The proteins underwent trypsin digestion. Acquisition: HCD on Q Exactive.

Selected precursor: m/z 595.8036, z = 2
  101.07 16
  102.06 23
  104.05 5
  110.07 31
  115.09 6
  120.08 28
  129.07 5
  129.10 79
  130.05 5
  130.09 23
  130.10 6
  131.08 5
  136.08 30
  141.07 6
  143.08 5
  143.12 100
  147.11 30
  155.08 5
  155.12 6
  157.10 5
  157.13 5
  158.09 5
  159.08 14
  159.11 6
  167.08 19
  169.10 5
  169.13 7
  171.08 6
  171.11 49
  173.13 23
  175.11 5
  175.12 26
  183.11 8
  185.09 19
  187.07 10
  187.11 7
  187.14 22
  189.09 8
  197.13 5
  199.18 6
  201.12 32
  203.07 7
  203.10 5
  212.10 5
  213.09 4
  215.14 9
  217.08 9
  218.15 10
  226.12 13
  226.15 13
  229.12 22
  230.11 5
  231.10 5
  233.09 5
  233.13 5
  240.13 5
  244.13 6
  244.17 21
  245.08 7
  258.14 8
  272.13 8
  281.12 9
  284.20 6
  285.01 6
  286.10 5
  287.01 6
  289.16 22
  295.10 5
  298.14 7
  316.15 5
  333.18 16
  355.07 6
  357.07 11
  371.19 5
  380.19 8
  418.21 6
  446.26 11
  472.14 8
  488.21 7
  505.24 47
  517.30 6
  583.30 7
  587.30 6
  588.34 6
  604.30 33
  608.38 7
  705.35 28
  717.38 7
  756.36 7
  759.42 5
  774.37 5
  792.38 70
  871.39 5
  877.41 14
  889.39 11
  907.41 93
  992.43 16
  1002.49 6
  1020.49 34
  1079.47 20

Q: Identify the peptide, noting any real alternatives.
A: GIIDSTVSENR (99%)

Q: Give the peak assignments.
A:
| m/z | ion |
|---|---|
| 143.12 | a2+ |
| 907.41 | y8+ |
| 792.38 | y7+ |
| 171.11 | b2+ |
| 505.24 | y4+ |
| 1020.49 | y9+ |
| 604.30 | y5+ |
| 705.35 | y6+ |
| 175.12 | y1+ |
| 102.06 | imm E |
| 289.16 | y2+ |
| 889.39 | y8-H2O+ |
| 272.13 | y2-NH3+ |
| 298.14 | int. IDS-H2O |
| 488.21 | y4-NH3+ |
| 587.30 | b6+ |
| 284.20 | b3+ |
| 418.21 | y3+ |
| 1002.49 | y9-H2O+ |
| 774.37 | y7-H2O+ |
| 316.15 | int. IDS |
| 158.09 | y1-NH3+ |